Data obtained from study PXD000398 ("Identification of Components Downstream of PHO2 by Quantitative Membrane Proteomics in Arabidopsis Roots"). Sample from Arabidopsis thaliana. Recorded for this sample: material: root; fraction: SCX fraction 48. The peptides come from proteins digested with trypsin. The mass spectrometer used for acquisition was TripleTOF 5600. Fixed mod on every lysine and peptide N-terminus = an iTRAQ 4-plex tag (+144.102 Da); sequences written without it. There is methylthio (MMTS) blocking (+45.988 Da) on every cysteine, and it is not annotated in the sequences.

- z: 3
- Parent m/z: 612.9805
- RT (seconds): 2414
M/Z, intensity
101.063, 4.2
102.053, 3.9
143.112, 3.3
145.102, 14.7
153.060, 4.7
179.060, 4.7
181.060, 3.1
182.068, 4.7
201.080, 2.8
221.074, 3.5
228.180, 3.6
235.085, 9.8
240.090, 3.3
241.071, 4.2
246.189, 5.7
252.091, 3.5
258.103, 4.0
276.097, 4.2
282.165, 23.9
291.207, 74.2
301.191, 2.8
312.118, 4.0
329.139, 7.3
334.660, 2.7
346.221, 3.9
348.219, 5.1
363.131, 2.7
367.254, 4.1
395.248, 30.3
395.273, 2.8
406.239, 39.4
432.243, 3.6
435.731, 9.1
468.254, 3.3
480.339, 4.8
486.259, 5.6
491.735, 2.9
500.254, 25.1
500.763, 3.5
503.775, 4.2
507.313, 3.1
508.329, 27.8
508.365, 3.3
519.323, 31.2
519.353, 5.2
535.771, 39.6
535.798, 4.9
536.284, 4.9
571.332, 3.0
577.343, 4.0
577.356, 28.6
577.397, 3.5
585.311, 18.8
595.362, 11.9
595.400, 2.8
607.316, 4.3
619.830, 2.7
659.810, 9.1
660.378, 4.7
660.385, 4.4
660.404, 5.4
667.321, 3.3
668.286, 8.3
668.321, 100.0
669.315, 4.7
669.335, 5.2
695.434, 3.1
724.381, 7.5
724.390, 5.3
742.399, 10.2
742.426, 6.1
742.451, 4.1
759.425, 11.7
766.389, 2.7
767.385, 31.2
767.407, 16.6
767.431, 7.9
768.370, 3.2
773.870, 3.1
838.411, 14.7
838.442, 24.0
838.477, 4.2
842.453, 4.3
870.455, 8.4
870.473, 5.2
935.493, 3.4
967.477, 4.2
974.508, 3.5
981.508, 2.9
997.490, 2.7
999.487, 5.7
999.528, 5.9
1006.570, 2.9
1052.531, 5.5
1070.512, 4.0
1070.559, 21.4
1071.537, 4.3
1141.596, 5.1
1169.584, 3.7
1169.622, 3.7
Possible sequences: {"HLLSM(ox)QEAVCIDK": 0.99}
Calculated monoisotopic mass: 1835.9187 Da | Mass error: +0.5 ppm | Bonds covered: 12 of 12 | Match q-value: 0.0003 | Residues whose order the peaks leave open: none
Peak identities: 102.053 imm. E; 282.165 b1; 334.660 y4^2; 363.131 int. SM(ox)Q; 367.254 a2; 395.248 b2; 406.239 y2; 435.731 b6^2; 480.339 a3; 491.735 b7-NH3^2; 500.254 b7^2; 508.329 b3; 519.323 y3; 535.771 b8^2; 577.356 b4-H2O; 585.311 b9^2; 595.362 b4; 607.316 precursor-NH3^3; 659.810 b10^2; 668.321 y4; 724.390 b5-H2O; 742.399 b5; 767.385 y5; 773.870 b12^2; 838.442 y6; 870.455 b6; 967.477 y7; 981.508 b7-H2O; 999.487 b7; 1052.531 b8-H2O; 1070.559 b8; 1169.622 b9